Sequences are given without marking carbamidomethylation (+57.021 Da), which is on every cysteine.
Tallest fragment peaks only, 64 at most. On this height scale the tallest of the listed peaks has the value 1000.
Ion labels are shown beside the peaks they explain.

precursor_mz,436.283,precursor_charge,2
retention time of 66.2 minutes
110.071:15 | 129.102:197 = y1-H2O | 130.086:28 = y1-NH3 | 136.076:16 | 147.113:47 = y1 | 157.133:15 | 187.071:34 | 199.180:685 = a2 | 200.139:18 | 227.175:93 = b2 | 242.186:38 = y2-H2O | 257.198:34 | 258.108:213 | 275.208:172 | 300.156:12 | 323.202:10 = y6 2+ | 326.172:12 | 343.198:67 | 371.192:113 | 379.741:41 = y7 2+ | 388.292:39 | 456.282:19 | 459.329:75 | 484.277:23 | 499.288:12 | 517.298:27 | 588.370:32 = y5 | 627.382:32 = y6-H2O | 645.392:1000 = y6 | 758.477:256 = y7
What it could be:
1. LLGLQSLK (prob. 75%)
2. LLKLEQK (prob. 15%)
Precursor neutral mass: 870.551 Da

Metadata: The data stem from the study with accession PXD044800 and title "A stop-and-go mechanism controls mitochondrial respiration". The sample material stems from Saccharomyces cerevisiae. Experimental condition: material: mitochondria. Protein digestion was performed with trypsin. Measurements were performed with Orbitrap Exploris 480 as the instrument.